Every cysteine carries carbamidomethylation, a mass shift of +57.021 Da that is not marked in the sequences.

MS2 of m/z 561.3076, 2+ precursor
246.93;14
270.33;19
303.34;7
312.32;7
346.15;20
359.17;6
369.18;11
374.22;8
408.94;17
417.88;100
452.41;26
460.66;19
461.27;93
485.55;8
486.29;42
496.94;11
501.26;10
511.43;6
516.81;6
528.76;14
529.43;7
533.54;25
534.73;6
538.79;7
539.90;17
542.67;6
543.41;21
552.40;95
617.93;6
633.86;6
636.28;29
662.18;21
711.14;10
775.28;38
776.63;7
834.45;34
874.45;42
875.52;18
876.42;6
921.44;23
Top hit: SLSPNHPTLR
How sure: confident, 99%
Mods: none; Molecular formula: C48H80N16O15; Calculated mass: 1120.5989 Da; Matched intensity: 56%; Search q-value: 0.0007; Organism: Trichococcus patagoniensis; Order not shown by the fragments: S1-L2, P7-R10
Annotation:
y(5)-H2O++	303.34
y(5)++	312.32
y(6)++	369.18
y(7)-H2O++ or b(8)-H2O++	408.94
y(7)++ or b(8)++	417.88
y(8)-H2O++	452.41
y(8)++	461.27
y(4)+	486.29
precursor-H2O++	552.40
b(6)+	636.28
y(7)+	834.45
y(8)+	921.44

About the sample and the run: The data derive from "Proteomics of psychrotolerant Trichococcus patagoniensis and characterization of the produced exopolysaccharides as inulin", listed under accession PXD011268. Sample: Trichococcus patagoniensis. Sample conditions: strain: DSM 18806T; material: cells; treatment: growth at 30 °C; extract: French press lysate, in-gel tryptic digest; fraction: gel slice d. The enzyme used for digestion was trypsin. Run on LTQ Orbitrap, fragmented with CID. MS2 resolution: low (0.5 m/z tolerance).